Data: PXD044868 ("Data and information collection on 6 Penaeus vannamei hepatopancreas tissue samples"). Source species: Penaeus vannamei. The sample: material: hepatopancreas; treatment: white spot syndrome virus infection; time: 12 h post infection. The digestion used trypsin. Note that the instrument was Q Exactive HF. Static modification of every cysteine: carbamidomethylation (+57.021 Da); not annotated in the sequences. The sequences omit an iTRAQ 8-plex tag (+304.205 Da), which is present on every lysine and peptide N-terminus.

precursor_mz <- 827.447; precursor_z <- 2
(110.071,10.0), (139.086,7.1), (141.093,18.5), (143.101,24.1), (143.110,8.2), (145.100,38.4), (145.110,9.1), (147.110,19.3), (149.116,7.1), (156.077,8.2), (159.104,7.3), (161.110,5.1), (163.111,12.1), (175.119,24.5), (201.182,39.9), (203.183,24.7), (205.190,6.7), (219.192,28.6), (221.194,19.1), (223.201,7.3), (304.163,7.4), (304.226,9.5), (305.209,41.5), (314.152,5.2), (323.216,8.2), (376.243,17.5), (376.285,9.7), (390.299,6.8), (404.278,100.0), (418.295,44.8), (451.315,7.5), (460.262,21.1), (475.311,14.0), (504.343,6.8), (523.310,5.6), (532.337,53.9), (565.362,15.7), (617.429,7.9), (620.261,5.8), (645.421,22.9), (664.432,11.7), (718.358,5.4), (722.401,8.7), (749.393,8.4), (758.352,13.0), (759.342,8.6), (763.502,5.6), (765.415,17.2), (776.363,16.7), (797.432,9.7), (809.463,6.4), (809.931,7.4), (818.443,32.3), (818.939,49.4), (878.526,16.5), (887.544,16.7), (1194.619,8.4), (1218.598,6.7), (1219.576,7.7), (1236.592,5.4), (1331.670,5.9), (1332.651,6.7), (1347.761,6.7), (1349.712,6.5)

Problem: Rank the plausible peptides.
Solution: IFVVDSNDRER - 99%

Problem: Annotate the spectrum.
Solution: 175.119 -> y(1), 304.163 -> y(2), 390.299 -> a(1), 418.295 -> b(1), 460.262 -> y(3), 565.362 -> b(2), 664.432 -> b(3), 758.352 -> y(6)-H2O, 759.342 -> y(6)-NH3, 763.502 -> b(4), 776.363 -> y(6), 818.443 -> parent-H2O^2, 818.939 -> parent-NH3^2, 878.526 -> b(5), 1194.619 -> b(8), 1218.598 -> y(10)-H2O, 1219.576 -> y(10)-NH3, 1236.592 -> y(10)

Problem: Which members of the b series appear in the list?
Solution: b1, b2, b3, b4, b5 and b8.

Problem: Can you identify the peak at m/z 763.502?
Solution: Peak at m/z 763.502, assigned b(4): the first 4 residues (IFVV), charge 1+.